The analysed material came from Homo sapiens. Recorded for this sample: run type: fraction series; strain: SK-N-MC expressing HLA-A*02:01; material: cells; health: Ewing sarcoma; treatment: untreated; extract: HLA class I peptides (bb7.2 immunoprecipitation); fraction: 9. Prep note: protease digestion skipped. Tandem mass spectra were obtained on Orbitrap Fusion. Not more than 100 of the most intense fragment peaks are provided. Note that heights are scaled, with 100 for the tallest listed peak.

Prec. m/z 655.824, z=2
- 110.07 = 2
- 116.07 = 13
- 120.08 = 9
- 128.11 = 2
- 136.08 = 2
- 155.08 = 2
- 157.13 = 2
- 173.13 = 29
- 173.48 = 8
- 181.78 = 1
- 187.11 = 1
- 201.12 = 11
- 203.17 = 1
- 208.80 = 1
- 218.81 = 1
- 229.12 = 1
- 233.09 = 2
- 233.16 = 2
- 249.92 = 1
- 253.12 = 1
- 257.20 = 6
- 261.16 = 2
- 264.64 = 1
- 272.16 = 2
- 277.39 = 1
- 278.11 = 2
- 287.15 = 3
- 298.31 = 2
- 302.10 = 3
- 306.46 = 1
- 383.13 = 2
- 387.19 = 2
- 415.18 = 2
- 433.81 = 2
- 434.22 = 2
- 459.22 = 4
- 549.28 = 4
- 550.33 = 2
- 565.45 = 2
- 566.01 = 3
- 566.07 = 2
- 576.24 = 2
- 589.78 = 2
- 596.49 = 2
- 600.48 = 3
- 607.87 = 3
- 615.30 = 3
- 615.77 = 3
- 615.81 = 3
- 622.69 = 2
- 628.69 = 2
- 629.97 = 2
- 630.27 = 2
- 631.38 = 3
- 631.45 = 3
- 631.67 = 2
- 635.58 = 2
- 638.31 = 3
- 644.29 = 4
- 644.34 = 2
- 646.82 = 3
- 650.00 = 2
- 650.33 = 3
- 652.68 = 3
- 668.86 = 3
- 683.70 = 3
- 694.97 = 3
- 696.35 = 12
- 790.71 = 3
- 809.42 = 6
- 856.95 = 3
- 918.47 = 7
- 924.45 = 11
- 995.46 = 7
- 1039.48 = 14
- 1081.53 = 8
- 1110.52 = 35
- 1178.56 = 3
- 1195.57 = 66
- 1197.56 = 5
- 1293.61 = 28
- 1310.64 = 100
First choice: SLADDLFRYNP (99%)
Molecular formula: C59H87N15O19 | Calculated mass: 1309.6303 Da | Share of listed intensity explained: 69% | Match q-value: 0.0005 | Taxon: Homo sapiens
Peaks accounted for: 1310.64 is prec, 1195.57 is b10, 1110.52 is y9, 173.13 is a2, 1039.48 is y8, 116.07 is y1, 696.35 is y5, 924.45 is y7, 201.12 is b2, 120.08 is immonium F, 1081.53 is b9, 918.47 is b8, 809.42 is y6, 549.28 is y4, 646.82 is prec-H2O^2, 615.30 is b6, 302.10 is ADD internal, 1178.56 is b10-NH3, 136.08 is immonium Y, 415.18 is LADD internal, 589.78 is b10-NH3^2, 233.16 is LF-CO internal, 272.16 is b3, 434.22 is RYN internal, 278.11 is YN internal, 387.19 is b4, 261.16 is LF internal, 229.12 is DL internal